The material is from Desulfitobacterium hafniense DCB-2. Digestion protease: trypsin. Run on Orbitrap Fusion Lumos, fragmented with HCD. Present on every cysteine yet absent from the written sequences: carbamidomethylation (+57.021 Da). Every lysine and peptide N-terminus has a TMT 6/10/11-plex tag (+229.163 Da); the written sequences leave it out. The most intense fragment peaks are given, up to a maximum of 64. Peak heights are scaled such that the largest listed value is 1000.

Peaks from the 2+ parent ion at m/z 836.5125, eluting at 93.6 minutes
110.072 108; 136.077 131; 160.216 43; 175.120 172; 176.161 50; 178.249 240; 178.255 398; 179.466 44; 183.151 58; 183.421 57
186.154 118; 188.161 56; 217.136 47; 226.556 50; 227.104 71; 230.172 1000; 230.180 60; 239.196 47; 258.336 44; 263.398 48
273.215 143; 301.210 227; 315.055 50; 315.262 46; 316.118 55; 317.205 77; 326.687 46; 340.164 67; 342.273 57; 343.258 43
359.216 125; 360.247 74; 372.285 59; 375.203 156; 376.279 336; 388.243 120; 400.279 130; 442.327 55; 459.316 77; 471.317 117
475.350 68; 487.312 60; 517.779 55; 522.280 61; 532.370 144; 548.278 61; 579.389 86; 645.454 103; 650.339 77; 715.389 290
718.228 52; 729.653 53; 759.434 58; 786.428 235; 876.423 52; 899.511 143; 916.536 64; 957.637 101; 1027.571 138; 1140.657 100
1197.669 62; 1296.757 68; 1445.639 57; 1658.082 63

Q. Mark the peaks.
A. y1 at 376.279, y2 at 475.350, y3 at 532.370, y4 at 645.454, y7 at 957.637, b1 at 301.210, b2 at 400.279, b3 at 471.317, b5 at 715.389, b6 at 786.428, b7 at 899.511, b8 at 1027.571, b9 at 1140.657, b10 at 1197.669, b11 at 1296.757, a1 at 273.215, a2 at 372.285, int AED at 316.118, tag ion at 230.172

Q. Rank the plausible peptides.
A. AVAEDALQLGVK
Probability: 0.99

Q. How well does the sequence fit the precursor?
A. The calculated m/z equals 836.5059; accordingly, the error equals +7.9 ppm.

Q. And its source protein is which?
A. Extracellular solute-binding protein family 5 (Dhaf_0331, B8G0X9), residues 397 to 408.

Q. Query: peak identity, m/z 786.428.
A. It is b6 at m/z 786.428: the first 6 residues (AVAEDA), charge 1+.